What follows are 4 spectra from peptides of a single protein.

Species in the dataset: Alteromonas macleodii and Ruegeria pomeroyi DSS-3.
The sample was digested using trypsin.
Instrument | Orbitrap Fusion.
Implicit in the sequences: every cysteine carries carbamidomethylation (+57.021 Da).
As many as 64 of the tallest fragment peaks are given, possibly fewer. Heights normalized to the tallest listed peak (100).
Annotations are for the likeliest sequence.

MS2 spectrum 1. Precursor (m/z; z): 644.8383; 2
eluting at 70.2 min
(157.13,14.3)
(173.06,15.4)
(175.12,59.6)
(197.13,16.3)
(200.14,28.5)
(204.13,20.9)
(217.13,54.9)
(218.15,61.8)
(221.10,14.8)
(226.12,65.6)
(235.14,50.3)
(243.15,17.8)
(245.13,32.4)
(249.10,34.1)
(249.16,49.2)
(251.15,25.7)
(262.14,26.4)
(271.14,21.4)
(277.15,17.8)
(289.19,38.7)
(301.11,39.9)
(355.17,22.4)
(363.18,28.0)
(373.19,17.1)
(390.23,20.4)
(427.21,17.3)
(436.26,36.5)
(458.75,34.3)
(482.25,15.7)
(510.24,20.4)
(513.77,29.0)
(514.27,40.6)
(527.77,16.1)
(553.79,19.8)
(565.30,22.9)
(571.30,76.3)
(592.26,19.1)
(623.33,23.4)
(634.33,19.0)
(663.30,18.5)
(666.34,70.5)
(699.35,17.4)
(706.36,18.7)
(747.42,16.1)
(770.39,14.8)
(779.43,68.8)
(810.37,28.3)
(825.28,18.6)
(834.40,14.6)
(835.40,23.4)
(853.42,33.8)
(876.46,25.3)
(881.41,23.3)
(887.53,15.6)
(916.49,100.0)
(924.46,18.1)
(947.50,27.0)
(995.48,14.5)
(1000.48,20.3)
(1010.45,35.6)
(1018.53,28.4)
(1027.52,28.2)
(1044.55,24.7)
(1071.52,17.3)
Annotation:
218.15	y2
289.19	y3
436.26	y4
565.30	y5
666.34	y6
779.43	y7
916.49	y8
458.75	y8++
1044.55	y9
571.30	y10++
245.13	b2
373.19	b3
510.24	b4
623.33	b5
853.42	b7
427.21	b7++
1000.48	b8
1071.52	b9
200.14	y2-H2O
1027.52	y9-NH3
513.77	y9-H2O++
514.27	y9-NH3++
355.17	b3-H2O
835.40	b7-H2O
217.13	a2
482.25	a4
226.12	internal PQ
251.15	internal HL
363.18	internal PQH
706.36	internal PQHLTE
Best hit: FPQHLTEFAAK
Certainty: 99%
Other contenders: none

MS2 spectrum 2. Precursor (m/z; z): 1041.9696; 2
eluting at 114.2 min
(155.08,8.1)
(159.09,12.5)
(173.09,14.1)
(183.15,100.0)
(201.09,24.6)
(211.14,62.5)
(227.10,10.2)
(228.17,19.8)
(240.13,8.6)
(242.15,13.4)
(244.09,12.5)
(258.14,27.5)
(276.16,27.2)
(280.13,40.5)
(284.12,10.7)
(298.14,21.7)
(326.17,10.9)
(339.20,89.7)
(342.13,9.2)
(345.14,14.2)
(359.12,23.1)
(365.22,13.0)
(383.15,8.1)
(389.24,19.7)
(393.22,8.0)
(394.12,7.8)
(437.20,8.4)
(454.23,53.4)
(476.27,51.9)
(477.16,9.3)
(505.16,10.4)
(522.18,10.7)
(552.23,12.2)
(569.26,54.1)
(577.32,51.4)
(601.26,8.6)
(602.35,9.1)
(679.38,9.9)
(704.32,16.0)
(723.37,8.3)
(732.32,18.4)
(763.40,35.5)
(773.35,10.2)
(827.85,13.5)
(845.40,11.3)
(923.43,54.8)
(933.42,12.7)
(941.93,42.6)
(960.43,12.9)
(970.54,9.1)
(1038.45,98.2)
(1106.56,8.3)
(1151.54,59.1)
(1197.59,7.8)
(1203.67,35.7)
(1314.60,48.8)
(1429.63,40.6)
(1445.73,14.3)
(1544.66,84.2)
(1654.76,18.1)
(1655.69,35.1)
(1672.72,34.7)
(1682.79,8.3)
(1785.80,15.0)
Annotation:
276.16	y2
389.24	y3
476.27	y4
577.32	y5
763.40	y6
923.43	y7
1038.45	y8
1151.54	y9
1314.60	y10
1429.63	y11
1544.66	y12
1672.72	y13
1785.80	y14
941.93	y15++
201.09	b2
298.14	b3
258.14	y2-H2O
1655.69	y13-NH3
827.85	y13-H2O++
933.42	y15-NH3++
280.13	b3-H2O
393.22	b4-H2O
173.09	a2
183.15	internal PL-CO
211.14	internal PL
242.15	internal LQ
244.09	internal QD
339.20	internal PLQ
359.12	internal QDD
394.12	internal DDY
454.23	internal PLQD
522.18	internal QDDY
569.26	internal PLQDD
732.32	internal PLQDDY
159.09	imm W
Best hit: EAPLQDDYIDCWTSLEK
Certainty: 99%
Other contenders: none

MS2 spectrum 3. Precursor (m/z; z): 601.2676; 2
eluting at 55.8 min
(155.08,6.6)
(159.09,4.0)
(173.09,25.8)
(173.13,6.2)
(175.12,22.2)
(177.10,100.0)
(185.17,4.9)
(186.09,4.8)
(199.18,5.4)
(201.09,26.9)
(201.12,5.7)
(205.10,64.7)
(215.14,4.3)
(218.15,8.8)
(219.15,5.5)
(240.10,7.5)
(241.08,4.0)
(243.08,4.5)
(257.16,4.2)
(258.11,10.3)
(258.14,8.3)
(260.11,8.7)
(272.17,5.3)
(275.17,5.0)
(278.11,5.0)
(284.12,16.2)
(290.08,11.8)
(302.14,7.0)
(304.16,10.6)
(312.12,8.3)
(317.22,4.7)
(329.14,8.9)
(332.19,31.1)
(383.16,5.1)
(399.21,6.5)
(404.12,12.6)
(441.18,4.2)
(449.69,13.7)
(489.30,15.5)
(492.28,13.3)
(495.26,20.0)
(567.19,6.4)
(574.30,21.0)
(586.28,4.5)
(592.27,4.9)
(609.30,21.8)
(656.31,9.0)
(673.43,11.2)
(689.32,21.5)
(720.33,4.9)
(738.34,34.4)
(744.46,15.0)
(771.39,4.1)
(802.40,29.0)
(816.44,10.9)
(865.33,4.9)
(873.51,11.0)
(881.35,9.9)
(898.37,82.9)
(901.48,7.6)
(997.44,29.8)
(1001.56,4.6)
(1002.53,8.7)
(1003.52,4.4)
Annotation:
275.17	y2
332.19	y3
495.26	y4
609.30	y5
738.34	y6
898.37	y7
449.69	y7++
997.44	y8
205.10	b2
304.16	b3
257.16	y2-H2O
258.14	y2-NH3
720.33	y6-H2O
881.35	y7-NH3
441.18	y7-NH3++
177.10	a2
186.09	internal GQ
260.11	internal VC
278.11	internal NY
290.08	internal CE
404.12	internal CEN
567.19	internal CENY
Best hit: GFVCENYGQK
Certainty: 99%
Other contenders: none
Likely interfering peptide: AEQEAAITAVAK, 2+, precursor 601.32. Ions: b2 201.09, y2 218.15, y3 317.22, b3 329.14, y5 489.30, y7 673.43, y8 744.46, y9 873.51, y10 1001.56

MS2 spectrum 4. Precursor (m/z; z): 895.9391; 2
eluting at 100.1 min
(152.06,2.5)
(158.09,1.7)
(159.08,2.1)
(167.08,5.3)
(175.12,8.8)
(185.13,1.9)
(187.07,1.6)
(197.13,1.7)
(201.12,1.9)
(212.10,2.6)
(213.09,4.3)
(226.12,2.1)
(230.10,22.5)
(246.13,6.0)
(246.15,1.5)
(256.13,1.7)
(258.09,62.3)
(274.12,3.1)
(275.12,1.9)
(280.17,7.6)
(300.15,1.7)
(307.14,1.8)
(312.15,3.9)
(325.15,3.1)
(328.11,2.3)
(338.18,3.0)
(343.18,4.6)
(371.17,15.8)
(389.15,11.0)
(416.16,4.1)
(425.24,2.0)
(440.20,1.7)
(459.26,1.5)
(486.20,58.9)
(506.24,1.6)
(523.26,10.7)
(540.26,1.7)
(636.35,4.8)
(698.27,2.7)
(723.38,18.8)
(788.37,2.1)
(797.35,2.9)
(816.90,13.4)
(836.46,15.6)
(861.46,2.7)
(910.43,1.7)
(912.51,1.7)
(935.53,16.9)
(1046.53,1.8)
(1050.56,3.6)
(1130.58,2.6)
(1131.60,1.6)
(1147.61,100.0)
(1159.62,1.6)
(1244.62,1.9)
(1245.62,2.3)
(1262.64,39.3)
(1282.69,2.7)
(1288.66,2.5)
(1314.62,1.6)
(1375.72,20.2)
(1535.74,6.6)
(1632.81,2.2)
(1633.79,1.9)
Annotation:
175.12	y1
338.18	y2
523.26	y4
636.35	y5
723.38	y6
836.46	y7
935.53	y8
1050.56	y9
1147.61	y10
1262.64	y11
1375.72	y12
1535.74	y13
1632.81	y14
816.90	y14++
159.08	b2
256.13	b3
416.16	b4
158.09	y1-NH3
506.24	y4-NH3
1130.58	y10-NH3
1244.62	y11-H2O
201.12	internal IS
213.09	internal DP
230.10	internal PC-CO
246.13	internal CI-CO
258.09	internal PC
274.12	internal CI
312.15	internal PDV
328.11	internal DPD
371.17	internal PCI
389.15	internal CID
425.24	internal PDVI
486.20	internal PCID
1245.62	y11-H2O 13C
Best hit: SAPCIDPDVISLGQYR
Certainty: 99%
Other contenders: none

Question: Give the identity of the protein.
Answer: Homogentisate 1,2-dioxygenase (hmgA, Q5LVL4, Ruegeria pomeroyi).

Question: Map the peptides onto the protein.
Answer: SAPCIDPDVISLGQYR (97-112), GFVCENYGQK (212-221), FPQHLTEFAAK (415-425), EAPLQDDYIDCWTSLEK (426-442).

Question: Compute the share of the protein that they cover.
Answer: Covered residues: 54/451 (12%).